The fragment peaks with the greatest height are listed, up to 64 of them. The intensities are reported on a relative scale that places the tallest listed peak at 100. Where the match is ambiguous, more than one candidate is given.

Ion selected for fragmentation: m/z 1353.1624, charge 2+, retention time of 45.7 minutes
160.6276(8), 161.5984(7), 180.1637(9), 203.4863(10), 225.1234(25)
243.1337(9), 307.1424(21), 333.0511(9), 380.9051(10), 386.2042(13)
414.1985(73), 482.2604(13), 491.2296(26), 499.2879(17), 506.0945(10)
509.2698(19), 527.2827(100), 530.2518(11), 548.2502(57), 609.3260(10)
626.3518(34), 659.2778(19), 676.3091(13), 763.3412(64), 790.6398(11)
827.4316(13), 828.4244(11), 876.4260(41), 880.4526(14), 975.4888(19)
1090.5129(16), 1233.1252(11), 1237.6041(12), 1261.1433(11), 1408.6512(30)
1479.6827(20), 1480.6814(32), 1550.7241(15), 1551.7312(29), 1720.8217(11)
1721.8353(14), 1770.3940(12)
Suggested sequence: (+42.01)-VTGNIVNSASGLAAGNFDVLSQGPSC(+57.02)K
P(correct): 0.90
Elemental formula: C114H185N33O41S
Precursor error: -0.9 ppm
Taxon: Flavobacterium johnsoniae
Neutral mass: 2704.310 Da
Peak labels: y2 (307.14), y4 (491.23), y5 (548.25), y6 (676.31), y7 (763.34), y8 (876.43), y9 (975.49), y10 (1090.51), y13 (1408.65), y14 (1479.68), y15 (1550.72), y17 (1720.82), b2 (243.13), b4 (414.20), b5 (527.28), b6 (626.35), b8 (827.43), y6-NH3 (659.28), b2-H2O (225.12), b5-H2O (509.27), b6-NH3 (609.33), b9-H2O (880.45), a4 (386.20), a5 (499.29), y14 M+1 (1480.68), y17 M+1 (1721.84)

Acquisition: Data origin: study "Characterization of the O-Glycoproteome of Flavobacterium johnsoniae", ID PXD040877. Sample organism: Flavobacterium johnsoniae UW101. Conditions of this sample: strain: UW101; extract: SDS-PAGE gel bands, trypsin digest. The enzyme used for digestion was trypsin. These spectra were measured on Orbitrap Fusion Lumos.